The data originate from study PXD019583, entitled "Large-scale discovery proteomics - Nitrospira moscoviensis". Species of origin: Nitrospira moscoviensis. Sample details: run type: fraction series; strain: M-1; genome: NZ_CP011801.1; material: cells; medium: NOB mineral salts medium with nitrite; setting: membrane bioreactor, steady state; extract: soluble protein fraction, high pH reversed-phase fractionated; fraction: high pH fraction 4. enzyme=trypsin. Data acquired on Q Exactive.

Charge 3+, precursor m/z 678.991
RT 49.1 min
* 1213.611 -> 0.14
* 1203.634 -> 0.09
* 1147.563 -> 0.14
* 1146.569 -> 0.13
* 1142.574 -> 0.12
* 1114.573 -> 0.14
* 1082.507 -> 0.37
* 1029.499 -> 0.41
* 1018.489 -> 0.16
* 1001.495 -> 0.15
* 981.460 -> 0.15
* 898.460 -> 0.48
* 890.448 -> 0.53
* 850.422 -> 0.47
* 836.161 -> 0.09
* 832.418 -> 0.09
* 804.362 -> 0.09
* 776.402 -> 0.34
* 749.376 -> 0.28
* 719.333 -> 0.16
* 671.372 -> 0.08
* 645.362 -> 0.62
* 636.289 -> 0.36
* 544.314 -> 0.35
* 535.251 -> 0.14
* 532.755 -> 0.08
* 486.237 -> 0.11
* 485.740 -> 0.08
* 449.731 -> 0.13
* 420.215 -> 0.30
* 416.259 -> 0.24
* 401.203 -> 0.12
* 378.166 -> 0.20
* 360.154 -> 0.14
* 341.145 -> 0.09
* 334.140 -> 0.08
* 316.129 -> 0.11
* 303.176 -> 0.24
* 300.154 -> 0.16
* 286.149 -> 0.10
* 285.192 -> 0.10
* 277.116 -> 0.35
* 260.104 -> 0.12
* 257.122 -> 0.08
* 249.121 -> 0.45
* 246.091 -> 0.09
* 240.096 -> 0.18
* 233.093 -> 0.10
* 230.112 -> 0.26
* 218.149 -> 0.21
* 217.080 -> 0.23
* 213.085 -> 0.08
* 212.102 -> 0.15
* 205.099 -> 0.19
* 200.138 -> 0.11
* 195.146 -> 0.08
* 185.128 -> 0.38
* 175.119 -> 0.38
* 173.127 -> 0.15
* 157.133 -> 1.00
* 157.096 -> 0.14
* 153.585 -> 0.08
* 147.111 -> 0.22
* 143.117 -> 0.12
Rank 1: AIDTMQTQQQNMTQLQR
Est. probability: 99%
Other candidates: none
Explained intensity: 36% | Backbone bonds with an ion: 11 of 16 | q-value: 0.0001 | Protein: Uncharacterized protein (NITMOv2_2498, A0A0K2GD89) | Position in protein: 219-235
Labelled peaks:
* 1213.611 -> 0.14 (?)
* 1203.634 -> 0.09 (?)
* 1147.563 -> 0.14 (y9 13C)
* 1146.569 -> 0.13 (y9)
* 1142.574 -> 0.12 (?)
* 1114.573 -> 0.14 (?)
* 1082.507 -> 0.37 (?)
* 1029.499 -> 0.41 (?)
* 1018.489 -> 0.16 (?)
* 1001.495 -> 0.15 (y8-NH3)
* 981.460 -> 0.15 (?)
* 898.460 -> 0.48 (?)
* 890.448 -> 0.53 (y7)
* 850.422 -> 0.47 (?)
* 836.161 -> 0.09 (?)
* 832.418 -> 0.09 (?)
* 804.362 -> 0.09 (?)
* 776.402 -> 0.34 (y6)
* 749.376 -> 0.28 (?)
* 719.333 -> 0.16 (?)
* 671.372 -> 0.08 (?)
* 645.362 -> 0.62 (y5)
* 636.289 -> 0.36 (?)
* 544.314 -> 0.35 (y4)
* 535.251 -> 0.14 (?)
* 532.755 -> 0.08 (?)
* 486.237 -> 0.11 (?)
* 485.740 -> 0.08 (?)
* 449.731 -> 0.13 (?)
* 420.215 -> 0.30 (?)
* 416.259 -> 0.24 (y3)
* 401.203 -> 0.12 (b4)
* 378.166 -> 0.20 (?)
* 360.154 -> 0.14 (?)
* 341.145 -> 0.09 (?)
* 334.140 -> 0.08 (?)
* 316.129 -> 0.11 (?)
* 303.176 -> 0.24 (y2)
* 300.154 -> 0.16 (b3)
* 286.149 -> 0.10 (y2-NH3)
* 285.192 -> 0.10 (?)
* 277.116 -> 0.35 (?)
* 260.104 -> 0.12 (?)
* 257.122 -> 0.08 (?)
* 249.121 -> 0.45 (?)
* 246.091 -> 0.09 (?)
* 240.096 -> 0.18 (?)
* 233.093 -> 0.10 (?)
* 230.112 -> 0.26 (?)
* 218.149 -> 0.21 (?)
* 217.080 -> 0.23 (?)
* 213.085 -> 0.08 (?)
* 212.102 -> 0.15 (?)
* 205.099 -> 0.19 (?)
* 200.138 -> 0.11 (?)
* 195.146 -> 0.08 (?)
* 185.128 -> 0.38 (b2)
* 175.119 -> 0.38 (y1)
* 173.127 -> 0.15 (?)
* 157.133 -> 1.00 (a2)
* 157.096 -> 0.14 (?)
* 153.585 -> 0.08 (?)
* 147.111 -> 0.22 (?)
* 143.117 -> 0.12 (?)
Probably mixed in: FETMTLTDSTGR [z=2] - 277.116 b2 | 378.166 b3 | 420.215 y4 | 636.289 y6 | 749.376 y7 | 850.422 y8 | 981.460 y9 | 1082.507 y10